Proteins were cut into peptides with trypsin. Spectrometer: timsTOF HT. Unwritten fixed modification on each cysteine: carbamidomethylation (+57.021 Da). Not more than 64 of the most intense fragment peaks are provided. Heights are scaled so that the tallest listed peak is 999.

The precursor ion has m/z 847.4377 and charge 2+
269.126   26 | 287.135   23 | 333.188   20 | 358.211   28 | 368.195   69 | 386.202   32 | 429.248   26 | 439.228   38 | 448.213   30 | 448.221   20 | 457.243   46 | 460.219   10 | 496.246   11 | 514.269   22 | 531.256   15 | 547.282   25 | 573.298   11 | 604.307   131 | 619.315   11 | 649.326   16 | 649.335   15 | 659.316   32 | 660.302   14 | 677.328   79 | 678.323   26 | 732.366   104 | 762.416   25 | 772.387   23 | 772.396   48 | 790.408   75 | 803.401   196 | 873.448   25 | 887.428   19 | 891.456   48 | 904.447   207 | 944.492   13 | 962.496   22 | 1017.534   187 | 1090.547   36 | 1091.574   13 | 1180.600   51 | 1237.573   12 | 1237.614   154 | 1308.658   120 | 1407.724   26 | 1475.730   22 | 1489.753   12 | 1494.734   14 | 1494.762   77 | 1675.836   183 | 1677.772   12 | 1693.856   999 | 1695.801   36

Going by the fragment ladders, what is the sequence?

With m/z 847.4377 and charge 2+, the precursor has a neutral mass of 1692.861 Da.

The y ladder begins at 19.018 (water plus a proton) and is read from the C-terminus:
y(n) 333.188: +314.170 = possibly K + W (order not shown)
y(n) 448.213: +115.025 = D
y(n) 547.282: +99.069 = V
y(n) 604.307: +57.025 = G
y(n) 732.366: +128.059 = Q
y(n) 803.401: +71.035 = A
y(n) 904.447: +101.046 = T
y(n) 1017.534: +113.087 = L/I
y(n) 1180.600: +163.066 = Y
y(n) 1237.614: +57.014 = G
y(n) 1308.658: +71.044 = A
y(n) 1407.724: +99.066 = V
y(n) 1494.762: +87.038 = S
Intact peptide (MH+) less the final y ion: 199.11 = possibly A + Q (order not shown)

b series, reading in from the N-terminus, initial value a proton (1.007):
b(n) 287.135: +286.128 = an unresolved gap
b(n) 386.202: +99.067 = V
b(n) 457.243: +71.041 = A
b(n) 514.269: +57.026 = G
b(n) 677.328: +163.059 = Y
b(n) 790.408: +113.080 = L/I
b(n) 891.456: +101.048 = T
b(n) 962.496: +71.040 = A
b(n) 1090.547: +128.051 = Q

That gives [199.11 Da]SVAGYLTAQGVD[314.170 Da]; these steps do not settle the rest. Each L may be isoleucine.

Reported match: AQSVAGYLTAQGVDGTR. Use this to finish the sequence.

199.11: AQ, 199.096 by calculation
314.170: GTR, 314.170 by calculation
Calculated mass 1692.843 Da; observed 1692.861 Da.

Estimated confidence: 99%
Ions assigned: 333.188 = y3 | 448.213 = y4 | 547.282 = y5 | 604.307 = y6 | 732.366 = y7 | 803.401 = y8 | 904.447 = y9 | 1017.534 = y10 | 1180.600 = y11 | 1237.614 = y12 | 619.315 = y12++ | 1308.658 = y13 | 1407.724 = y14 | 1494.762 = y15 | 287.135 = b3 | 386.202 = b4 | 457.243 = b5 | 514.269 = b6 | 677.328 = b7 | 790.408 = b8 | 891.456 = b9 | 962.496 = b10 | 1090.547 = b11 | 887.428 = y9-NH3 | 269.126 = b3-H2O | 368.195 = b4-H2O | 439.228 = b5-H2O | 496.246 = b6-H2O | 659.316 = b7-H2O | 660.302 = b7-NH3 | 772.396 = b8-H2O | 873.448 = b9-H2O | 944.492 = b10-H2O | 358.211 = a4 | 429.248 = a5 | 649.335 = a7 | 762.416 = a8 | 1693.856 = precursor